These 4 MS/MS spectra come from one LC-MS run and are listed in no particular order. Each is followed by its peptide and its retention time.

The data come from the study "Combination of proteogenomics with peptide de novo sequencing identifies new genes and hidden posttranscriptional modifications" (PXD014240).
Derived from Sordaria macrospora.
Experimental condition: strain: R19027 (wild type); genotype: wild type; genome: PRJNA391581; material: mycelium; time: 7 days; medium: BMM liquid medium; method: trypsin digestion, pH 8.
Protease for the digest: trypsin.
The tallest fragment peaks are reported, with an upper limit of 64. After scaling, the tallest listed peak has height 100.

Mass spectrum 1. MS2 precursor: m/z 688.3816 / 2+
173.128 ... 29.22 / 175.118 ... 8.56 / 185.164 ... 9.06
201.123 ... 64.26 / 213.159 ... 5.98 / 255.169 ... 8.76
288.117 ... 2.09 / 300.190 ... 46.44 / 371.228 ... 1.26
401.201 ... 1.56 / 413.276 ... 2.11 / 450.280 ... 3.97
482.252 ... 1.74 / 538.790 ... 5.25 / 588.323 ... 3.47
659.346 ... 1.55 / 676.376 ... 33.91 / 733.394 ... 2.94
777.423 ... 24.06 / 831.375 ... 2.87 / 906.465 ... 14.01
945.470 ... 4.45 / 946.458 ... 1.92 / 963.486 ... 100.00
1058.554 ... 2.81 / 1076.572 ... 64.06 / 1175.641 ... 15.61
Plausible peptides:
1) SLVLGETPEFKR - very high, 99%
Ion assignments:
173.128 ... 29.22 a2 / 175.118 ... 8.56 y1 / 185.164 ... 9.06 LV-28 internal
201.123 ... 64.26 b2 / 213.159 ... 5.98 LV internal / 255.169 ... 8.76 ?
288.117 ... 2.09 GET internal / 300.190 ... 46.44 b3 / 371.228 ... 1.26 ?
401.201 ... 1.56 LGET internal / 413.276 ... 2.11 b4 / 450.280 ... 3.97 y3
482.252 ... 1.74 y8^2 / 538.790 ... 5.25 y9^2 / 588.323 ... 3.47 y10^2
659.346 ... 1.55 y5-17 / 676.376 ... 33.91 y5 / 733.394 ... 2.94 ?
777.423 ... 24.06 y6 / 831.375 ... 2.87 ? / 906.465 ... 14.01 y7
945.470 ... 4.45 y8-18 / 946.458 ... 1.92 y8-17 / 963.486 ... 100.00 y8
1058.554 ... 2.81 y9-18 / 1076.572 ... 64.06 y9 / 1175.641 ... 15.61 y10
RT: 40.5 min

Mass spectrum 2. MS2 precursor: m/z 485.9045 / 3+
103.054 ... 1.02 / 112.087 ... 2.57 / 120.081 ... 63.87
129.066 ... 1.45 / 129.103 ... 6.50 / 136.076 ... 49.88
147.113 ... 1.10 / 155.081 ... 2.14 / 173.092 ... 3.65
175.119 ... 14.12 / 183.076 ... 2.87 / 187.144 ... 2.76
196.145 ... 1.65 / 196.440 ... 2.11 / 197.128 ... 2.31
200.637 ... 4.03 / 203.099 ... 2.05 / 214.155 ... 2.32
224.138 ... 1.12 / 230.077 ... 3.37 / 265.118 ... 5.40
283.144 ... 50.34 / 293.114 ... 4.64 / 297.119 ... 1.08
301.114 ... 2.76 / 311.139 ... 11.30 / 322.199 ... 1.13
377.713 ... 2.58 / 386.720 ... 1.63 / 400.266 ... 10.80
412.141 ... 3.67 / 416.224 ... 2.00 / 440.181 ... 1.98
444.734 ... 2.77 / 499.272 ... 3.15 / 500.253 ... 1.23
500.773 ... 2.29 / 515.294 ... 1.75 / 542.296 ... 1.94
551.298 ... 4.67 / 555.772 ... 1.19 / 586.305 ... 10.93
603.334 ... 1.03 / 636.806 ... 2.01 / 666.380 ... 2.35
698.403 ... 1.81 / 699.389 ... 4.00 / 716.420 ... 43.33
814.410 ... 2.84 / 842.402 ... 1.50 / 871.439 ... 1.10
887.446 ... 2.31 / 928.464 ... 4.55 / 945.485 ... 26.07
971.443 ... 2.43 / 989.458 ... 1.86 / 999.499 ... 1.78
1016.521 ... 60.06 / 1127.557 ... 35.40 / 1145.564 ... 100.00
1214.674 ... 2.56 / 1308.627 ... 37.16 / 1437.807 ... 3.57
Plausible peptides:
1) FYEAGGDLSNARR - very high, 99%
Ion assignments:
103.054 ... 1.02 ? / 112.087 ... 2.57 imm(R-17) / 120.081 ... 63.87 imm(F)
129.066 ... 1.45 AG internal / 129.103 ... 6.50 ? / 136.076 ... 49.88 imm(Y)
147.113 ... 1.10 ? / 155.081 ... 2.14 ? / 173.092 ... 3.65 ?
175.119 ... 14.12 y1 / 183.076 ... 2.87 ? / 187.144 ... 2.76 ?
196.145 ... 1.65 ? / 196.440 ... 2.11 ? / 197.128 ... 2.31 ?
200.637 ... 4.03 ? / 203.099 ... 2.05 ? / 214.155 ... 2.32 ?
224.138 ... 1.12 ? / 230.077 ... 3.37 GGD internal / 265.118 ... 5.40 YE-28 internal
283.144 ... 50.34 a2 / 293.114 ... 4.64 YE internal / 297.119 ... 1.08 ?
301.114 ... 2.76 AGGD internal / 311.139 ... 11.30 b2 / 322.199 ... 1.13 ?
377.713 ... 2.58 ? / 386.720 ... 1.63 ? / 400.266 ... 10.80 ?
412.141 ... 3.67 ? / 416.224 ... 2.00 y7^2 / 440.181 ... 1.98 b3
444.734 ... 2.77 y8^2 / 499.272 ... 3.15 y4-17 / 500.253 ... 1.23 y10-17^2
500.773 ... 2.29 ? / 515.294 ... 1.75 ? / 542.296 ... 1.94 ?
551.298 ... 4.67 ? / 555.772 ... 1.19 ? / 586.305 ... 10.93 y5-17
603.334 ... 1.03 y5 / 636.806 ... 2.01 ? / 666.380 ... 2.35 ?
698.403 ... 1.81 y6-18 / 699.389 ... 4.00 y6-17 / 716.420 ... 43.33 y6
814.410 ... 2.84 y7-17 / 842.402 ... 1.50 ? / 871.439 ... 1.10 y8-17
887.446 ... 2.31 ? / 928.464 ... 4.55 y9-17 / 945.485 ... 26.07 y9
971.443 ... 2.43 ? / 989.458 ... 1.86 ? / 999.499 ... 1.78 y10-17
1016.521 ... 60.06 y10 / 1127.557 ... 35.40 y11-18 / 1145.564 ... 100.00 y11
1214.674 ... 2.56 ? / 1308.627 ... 37.16 y12 / 1437.807 ... 3.57 ?
RT: 20.1 min

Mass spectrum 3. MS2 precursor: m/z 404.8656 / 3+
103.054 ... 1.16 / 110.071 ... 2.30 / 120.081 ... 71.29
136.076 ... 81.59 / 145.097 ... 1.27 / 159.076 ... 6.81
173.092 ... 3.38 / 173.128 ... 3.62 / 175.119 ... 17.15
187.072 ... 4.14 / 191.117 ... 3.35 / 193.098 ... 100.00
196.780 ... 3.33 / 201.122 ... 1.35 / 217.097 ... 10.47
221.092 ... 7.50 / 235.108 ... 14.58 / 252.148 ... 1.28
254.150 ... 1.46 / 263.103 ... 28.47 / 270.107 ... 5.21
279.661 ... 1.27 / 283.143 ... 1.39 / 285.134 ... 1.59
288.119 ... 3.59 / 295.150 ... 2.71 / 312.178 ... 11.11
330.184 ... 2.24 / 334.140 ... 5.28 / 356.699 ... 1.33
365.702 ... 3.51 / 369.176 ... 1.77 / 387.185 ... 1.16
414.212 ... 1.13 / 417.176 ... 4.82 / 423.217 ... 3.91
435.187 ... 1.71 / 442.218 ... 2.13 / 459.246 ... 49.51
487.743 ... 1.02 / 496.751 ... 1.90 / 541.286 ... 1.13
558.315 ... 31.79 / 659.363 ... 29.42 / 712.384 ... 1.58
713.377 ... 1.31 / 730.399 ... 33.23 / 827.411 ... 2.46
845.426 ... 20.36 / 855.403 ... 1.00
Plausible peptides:
1) GYFDATVFHR - very high, 99%
Ion assignments:
103.054 ... 1.16 ? / 110.071 ... 2.30 imm(H) / 120.081 ... 71.29 imm(F)
136.076 ... 81.59 imm(Y) / 145.097 ... 1.27 AT-28 internal / 159.076 ... 6.81 DA-28 internal
173.092 ... 3.38 AT internal / 173.128 ... 3.62 TV-28 internal / 175.119 ... 17.15 y1
187.072 ... 4.14 DA internal / 191.117 ... 3.35 ? / 193.098 ... 100.00 a2
196.780 ... 3.33 ? / 201.122 ... 1.35 TV internal / 217.097 ... 10.47 ?
221.092 ... 7.50 b2 / 235.108 ... 14.58 FD-28 internal / 252.148 ... 1.28 ?
254.150 ... 1.46 ? / 263.103 ... 28.47 FD internal / 270.107 ... 5.21 DAT-18 internal
279.661 ... 1.27 y4^2 / 283.143 ... 1.39 ? / 285.134 ... 1.59 FH internal
288.119 ... 3.59 DAT internal / 295.150 ... 2.71 y2-17 / 312.178 ... 11.11 y2
330.184 ... 2.24 y5^2 / 334.140 ... 5.28 FDA internal / 356.699 ... 1.33 y6-18^2
365.702 ... 3.51 y6^2 / 369.176 ... 1.77 ? / 387.185 ... 1.16 DATV internal
414.212 ... 1.13 y7-18^2 / 417.176 ... 4.82 ? / 423.217 ... 3.91 y7^2
435.187 ... 1.71 FDAT internal / 442.218 ... 2.13 y3-17 / 459.246 ... 49.51 y3
487.743 ... 1.02 y8-18^2 / 496.751 ... 1.90 y8^2 / 541.286 ... 1.13 y4-17
558.315 ... 31.79 y4 / 659.363 ... 29.42 y5 / 712.384 ... 1.58 y6-18
713.377 ... 1.31 y6-17 / 730.399 ... 33.23 y6 / 827.411 ... 2.46 y7-18
845.426 ... 20.36 y7 / 855.403 ... 1.00 ?
RT: 45.1 min

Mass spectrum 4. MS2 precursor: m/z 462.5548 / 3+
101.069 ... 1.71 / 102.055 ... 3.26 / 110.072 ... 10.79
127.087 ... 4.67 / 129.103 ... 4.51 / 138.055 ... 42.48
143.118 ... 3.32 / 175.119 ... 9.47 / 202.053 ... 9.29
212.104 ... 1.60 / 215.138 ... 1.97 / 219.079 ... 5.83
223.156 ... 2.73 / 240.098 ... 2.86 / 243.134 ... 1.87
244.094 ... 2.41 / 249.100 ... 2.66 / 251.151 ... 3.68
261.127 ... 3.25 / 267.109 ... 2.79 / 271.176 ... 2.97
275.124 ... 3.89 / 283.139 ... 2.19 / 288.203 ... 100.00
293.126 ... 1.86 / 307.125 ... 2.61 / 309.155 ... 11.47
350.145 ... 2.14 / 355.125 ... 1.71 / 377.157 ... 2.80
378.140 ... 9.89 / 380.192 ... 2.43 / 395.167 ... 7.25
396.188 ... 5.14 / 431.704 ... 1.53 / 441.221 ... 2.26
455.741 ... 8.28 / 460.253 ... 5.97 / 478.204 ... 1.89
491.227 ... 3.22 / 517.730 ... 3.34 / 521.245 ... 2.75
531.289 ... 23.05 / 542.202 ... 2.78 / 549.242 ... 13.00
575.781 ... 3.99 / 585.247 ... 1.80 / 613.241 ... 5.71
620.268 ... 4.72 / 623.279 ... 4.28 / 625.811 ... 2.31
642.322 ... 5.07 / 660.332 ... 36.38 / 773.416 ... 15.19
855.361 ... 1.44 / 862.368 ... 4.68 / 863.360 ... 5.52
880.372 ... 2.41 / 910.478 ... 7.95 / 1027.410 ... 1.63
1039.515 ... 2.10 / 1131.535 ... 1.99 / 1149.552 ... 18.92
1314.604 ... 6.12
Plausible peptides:
1) AM(+15.99)QEHIEAGDIR - very high, 99%
Ion assignments:
101.069 ... 1.71 ? / 102.055 ... 3.26 imm(E) / 110.072 ... 10.79 imm(H)
127.087 ... 4.67 ? / 129.103 ... 4.51 ? / 138.055 ... 42.48 ?
143.118 ... 3.32 ? / 175.119 ... 9.47 y1 / 202.053 ... 9.29 ?
212.104 ... 1.60 ? / 215.138 ... 1.97 IE-28 internal / 219.079 ... 5.83 b2
223.156 ... 2.73 HI-28 internal / 240.098 ... 2.86 ? / 243.134 ... 1.87 IE internal
244.094 ... 2.41 AGD internal / 249.100 ... 2.66 EH-18 internal / 251.151 ... 3.68 HI internal
261.127 ... 3.25 ? / 267.109 ... 2.79 EH internal / 271.176 ... 2.97 y2-17
275.124 ... 3.89 ? / 283.139 ... 2.19 b3-64 / 288.203 ... 100.00 y2
293.126 ... 1.86 ? / 307.125 ... 2.61 b5^2 / 309.155 ... 11.47 ?
350.145 ... 2.14 ? / 355.125 ... 1.71 ? / 377.157 ... 2.80 QEH-18 internal
378.140 ... 9.89 ? / 380.192 ... 2.43 EHI internal / 395.167 ... 7.25 QEH internal
396.188 ... 5.14 ? / 431.704 ... 1.53 ? / 441.221 ... 2.26 parent-64^3
455.741 ... 8.28 y8^2 / 460.253 ... 5.97 y4 / 478.204 ... 1.89 ?
491.227 ... 3.22 ? / 517.730 ... 3.34 ? / 521.245 ... 2.75 ?
531.289 ... 23.05 y5 / 542.202 ... 2.78 M(+15.99)QEH internal / 549.242 ... 13.00 b5-64
575.781 ... 3.99 y10-17^2 / 585.247 ... 1.80 a5 / 613.241 ... 5.71 b5
620.268 ... 4.72 ? / 623.279 ... 4.28 ? / 625.811 ... 2.31 ?
642.322 ... 5.07 y6-18 / 660.332 ... 36.38 y6 / 773.416 ... 15.19 y7
855.361 ... 1.44 b7 / 862.368 ... 4.68 ? / 863.360 ... 5.52 ?
880.372 ... 2.41 ? / 910.478 ... 7.95 y8 / 1027.410 ... 1.63 ?
1039.515 ... 2.10 y9 / 1131.535 ... 1.99 ? / 1149.552 ... 18.92 ?
1314.604 ... 6.12 y11
RT: 13.4 min